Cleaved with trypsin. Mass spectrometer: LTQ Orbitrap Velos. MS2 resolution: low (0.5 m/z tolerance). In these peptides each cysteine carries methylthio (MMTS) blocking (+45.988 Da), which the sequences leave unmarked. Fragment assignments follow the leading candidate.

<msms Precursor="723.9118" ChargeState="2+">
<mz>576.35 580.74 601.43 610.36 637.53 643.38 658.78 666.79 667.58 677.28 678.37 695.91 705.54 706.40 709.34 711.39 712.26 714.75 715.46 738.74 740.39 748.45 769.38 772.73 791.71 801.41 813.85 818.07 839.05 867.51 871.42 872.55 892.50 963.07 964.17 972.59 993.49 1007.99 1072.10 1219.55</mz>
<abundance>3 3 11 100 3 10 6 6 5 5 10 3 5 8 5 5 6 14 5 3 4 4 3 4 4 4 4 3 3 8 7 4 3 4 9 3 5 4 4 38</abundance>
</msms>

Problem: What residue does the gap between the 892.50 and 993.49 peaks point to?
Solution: The residue mass of threonine (T) is 101.05, which matches the gap of 100.99.

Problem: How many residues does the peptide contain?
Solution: Its length is 13 residues.

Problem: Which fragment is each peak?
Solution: {"678.37": "y6", "892.50": "y8 +TL", "993.49": "y9 +T", "1219.55": "y11 +PE", "610.36": "y11(2+)", "769.38": "b7", "601.43": "y11-H2O(2+)", "714.75": "parent-H2O(2+)"}

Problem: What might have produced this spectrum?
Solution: INPETTLFIIASK
Probability correct: 99%
Next best: none close

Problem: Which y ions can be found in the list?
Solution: y6, y8, y9 and y11.